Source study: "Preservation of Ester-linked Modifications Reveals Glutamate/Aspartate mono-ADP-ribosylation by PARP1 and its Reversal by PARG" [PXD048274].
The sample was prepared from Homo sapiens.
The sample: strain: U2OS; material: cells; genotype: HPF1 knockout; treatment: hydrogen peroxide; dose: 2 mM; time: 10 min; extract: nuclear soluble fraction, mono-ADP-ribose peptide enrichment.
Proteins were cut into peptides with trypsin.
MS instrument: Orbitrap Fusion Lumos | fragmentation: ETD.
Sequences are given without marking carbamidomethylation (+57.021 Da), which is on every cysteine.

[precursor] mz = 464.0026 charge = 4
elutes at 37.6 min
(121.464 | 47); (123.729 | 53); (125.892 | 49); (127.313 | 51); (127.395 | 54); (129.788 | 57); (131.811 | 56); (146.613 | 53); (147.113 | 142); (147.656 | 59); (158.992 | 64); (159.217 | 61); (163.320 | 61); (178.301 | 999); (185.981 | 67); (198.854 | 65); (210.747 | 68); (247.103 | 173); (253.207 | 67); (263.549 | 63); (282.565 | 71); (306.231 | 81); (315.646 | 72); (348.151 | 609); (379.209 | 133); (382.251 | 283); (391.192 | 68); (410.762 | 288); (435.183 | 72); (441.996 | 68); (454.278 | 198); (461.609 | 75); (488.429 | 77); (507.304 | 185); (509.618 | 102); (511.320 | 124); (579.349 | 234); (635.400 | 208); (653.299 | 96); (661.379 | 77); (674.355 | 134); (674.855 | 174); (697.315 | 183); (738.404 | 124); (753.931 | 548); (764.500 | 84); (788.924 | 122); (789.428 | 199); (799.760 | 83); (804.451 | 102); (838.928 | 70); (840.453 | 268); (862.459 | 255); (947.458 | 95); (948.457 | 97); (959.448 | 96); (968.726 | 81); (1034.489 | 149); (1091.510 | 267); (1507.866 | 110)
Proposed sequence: DNTSVYHISGKKKTFK (confidence 0.99)
Molecular formula: C83H133N23O25
Calculated mass: 1851.9843 Da
Explained intensity: 60%
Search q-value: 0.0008
Observed mass: 1851.981 Da
Residues the ladder does not order: D1-N2, V5-Y6, H7-I8
Peak annotations: {"y1": 147.113, "c2": 247.103, "c3": 348.151, "z3": 379.209, "z6++": 382.251, "z7++": 410.762, "c4": 435.183, "z8++": 454.278, "z4": 507.304, "z10++": 579.349, "z5": 635.400, "c12++": 674.355, "c12++ iso1": 674.855, "c6": 697.315, "c13++": 738.404, "z13++": 753.931, "z6+H": 764.500, "c14++": 788.924, "c14++ iso1": 789.428, "z14++": 804.451, "c15++": 862.459, "c8": 947.458, "c8 iso1": 948.457, "c9": 1034.489, "c10": 1091.510, "z13+H": 1507.866}